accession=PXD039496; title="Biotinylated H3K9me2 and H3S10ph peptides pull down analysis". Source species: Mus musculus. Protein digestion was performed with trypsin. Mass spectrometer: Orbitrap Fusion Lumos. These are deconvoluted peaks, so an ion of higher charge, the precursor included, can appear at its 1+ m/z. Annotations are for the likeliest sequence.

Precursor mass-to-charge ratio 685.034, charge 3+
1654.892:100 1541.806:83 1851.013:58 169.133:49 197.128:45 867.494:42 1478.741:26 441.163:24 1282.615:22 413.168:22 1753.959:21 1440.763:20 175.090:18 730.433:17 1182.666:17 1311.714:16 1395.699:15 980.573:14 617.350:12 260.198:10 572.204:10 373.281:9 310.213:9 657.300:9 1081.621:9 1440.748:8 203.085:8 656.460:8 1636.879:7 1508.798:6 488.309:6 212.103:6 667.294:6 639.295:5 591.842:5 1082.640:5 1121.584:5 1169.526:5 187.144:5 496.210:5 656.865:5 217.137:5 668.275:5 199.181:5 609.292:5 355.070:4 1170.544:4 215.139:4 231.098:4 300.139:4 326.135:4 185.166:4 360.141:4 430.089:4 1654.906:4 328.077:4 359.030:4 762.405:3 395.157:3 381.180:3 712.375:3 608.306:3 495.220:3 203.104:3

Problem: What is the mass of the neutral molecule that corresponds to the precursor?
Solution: 2052.080 Da, calculated as (m/z − 1.00728) × 3.

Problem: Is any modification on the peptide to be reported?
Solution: No modifications to list.

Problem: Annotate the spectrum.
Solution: y2 = 260.198, y3 = 373.281, y3²⁺ = 187.144, y4 = 488.309, y5 = 617.350, y6 = 730.433, y7 = 867.494, y8 = 980.573, y9 = 1081.621, y10 = 1182.666, y10²⁺ = 591.842, y11 = 1311.714, y12 = 1440.763, y13 = 1541.806, y14 = 1654.892, y15 = 1753.959, y16 = 1851.013, b2 = 203.085, b3 = 300.139, y12-NH3²⁺ = 712.375, y13-H2O²⁺ = 762.405, y14-H2O = 1636.879, a2 = 175.090, int PV-CO = 169.133, int PV = 197.128, int TT = 203.104, int IT = 215.139, int TE = 231.098, int PVI = 310.213, int TEE = 360.141, int HLED = 495.220

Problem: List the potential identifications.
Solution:
* MAPVITEETTLHLEDIIK 99%

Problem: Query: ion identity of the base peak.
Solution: Ion y14 is the peak at m/z 1654.892: the last 14 residues (ITEETTLHLEDIIK), charge 1+.